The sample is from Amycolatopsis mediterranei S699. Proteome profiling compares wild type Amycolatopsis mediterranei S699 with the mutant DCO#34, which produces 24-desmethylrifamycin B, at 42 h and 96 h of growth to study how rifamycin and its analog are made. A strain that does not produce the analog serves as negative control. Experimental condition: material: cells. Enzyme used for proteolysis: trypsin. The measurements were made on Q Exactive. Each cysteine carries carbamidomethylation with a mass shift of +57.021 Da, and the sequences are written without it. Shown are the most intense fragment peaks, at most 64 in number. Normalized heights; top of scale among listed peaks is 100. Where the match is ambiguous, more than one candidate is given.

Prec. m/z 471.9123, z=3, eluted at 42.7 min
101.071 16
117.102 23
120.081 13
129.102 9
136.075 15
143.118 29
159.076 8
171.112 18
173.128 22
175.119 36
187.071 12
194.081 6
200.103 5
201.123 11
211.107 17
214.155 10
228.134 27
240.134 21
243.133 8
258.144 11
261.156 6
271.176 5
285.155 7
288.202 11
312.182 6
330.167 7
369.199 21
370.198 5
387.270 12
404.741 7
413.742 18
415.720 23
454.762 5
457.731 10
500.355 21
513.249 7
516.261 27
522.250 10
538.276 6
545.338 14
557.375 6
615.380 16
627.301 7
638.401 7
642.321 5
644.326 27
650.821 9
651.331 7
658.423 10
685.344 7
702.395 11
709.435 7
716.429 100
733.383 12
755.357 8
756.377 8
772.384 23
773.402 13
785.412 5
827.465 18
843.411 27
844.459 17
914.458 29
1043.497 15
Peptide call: IGSLEAAQQFGHR
Probability correct: 0.99
Mods: none
Molecular formula: C61H96N20O19
Monoisotopic mass: 1412.7161 Da
Backbone bonds with an ion: 11 of 12
Species: Amycolatopsis mediterranei
Precursor neutral mass: 1412.715 Da
What each peak is:
101.07  Imm-Q
120.08  Imm-F
143.12  a2
171.11  b2
175.12  y1
240.13  b3-H2O
258.14  b3
330.17  int SLE
369.20  y3
457.73  y8^2
513.25  y9-H2O^2
516.26  y4
522.25  y9^2
627.30  y5-NH3
644.33  y5
650.82  y12^2
755.36  y6-NH3
772.38  y6
843.41  y7
914.46  y8
1043.50  y9
Probably co-isolated: VGQISAVIR/2 at m/z 471.79, with b3 285.16, y2 288.20, y3 387.27, y5 545.34, y6 658.42